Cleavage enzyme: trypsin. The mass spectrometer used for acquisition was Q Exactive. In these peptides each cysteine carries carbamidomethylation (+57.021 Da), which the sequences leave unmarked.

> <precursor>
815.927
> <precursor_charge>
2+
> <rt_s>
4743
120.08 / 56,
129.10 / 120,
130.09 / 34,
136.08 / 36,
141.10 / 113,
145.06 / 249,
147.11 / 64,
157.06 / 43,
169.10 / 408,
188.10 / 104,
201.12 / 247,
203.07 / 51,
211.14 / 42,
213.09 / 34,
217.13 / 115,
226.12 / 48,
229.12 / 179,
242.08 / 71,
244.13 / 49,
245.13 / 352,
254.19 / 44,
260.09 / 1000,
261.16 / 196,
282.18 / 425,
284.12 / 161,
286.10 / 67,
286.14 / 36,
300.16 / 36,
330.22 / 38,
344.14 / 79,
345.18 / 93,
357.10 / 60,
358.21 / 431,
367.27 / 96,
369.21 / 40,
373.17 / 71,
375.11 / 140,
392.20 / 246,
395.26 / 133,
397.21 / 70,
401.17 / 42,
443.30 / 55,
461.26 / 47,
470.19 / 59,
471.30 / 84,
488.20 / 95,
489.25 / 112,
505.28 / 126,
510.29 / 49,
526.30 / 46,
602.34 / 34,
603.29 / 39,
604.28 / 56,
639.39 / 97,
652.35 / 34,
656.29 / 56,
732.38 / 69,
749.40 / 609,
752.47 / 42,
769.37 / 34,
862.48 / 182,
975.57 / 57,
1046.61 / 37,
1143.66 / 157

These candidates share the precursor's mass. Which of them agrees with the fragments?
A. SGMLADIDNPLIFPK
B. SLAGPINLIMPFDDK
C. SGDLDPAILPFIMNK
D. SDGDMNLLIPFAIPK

Which one? C, SGDLDPAILPFIMNK.

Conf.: confident, 99%
Peak assignments:
ion	m/z
y1	147.11
y2	261.16
y3	392.20
y4	505.28
y5	652.35
y6	749.40
y7	862.48
y8	975.57
y9	1046.61
y10	1143.66
b2	145.06
b3	260.09
b4	373.17
b5	488.20
b7	656.29
b8	769.37
y1-H2O	129.10
y1-NH3	130.09
y2-NH3	244.13
y6-NH3	732.38
b3-H2O	242.08
b5-H2O	470.19
a4	345.18
internal PA-CO	141.10
internal PA	169.10
internal DL-CO	201.12
internal LP	211.14
internal DP	213.09
internal PF-CO	217.13
internal DL	229.12
internal PF	245.13
internal PAI	282.18
internal DPA	284.12
internal GDL	286.14
internal DLD	344.14
internal LPF	358.21
internal PAIL	395.26
internal LDPA	397.21
internal GDLD	401.17
internal ILPF	471.30
internal PFIM	489.25
internal PAILPF	639.39
imm F	120.08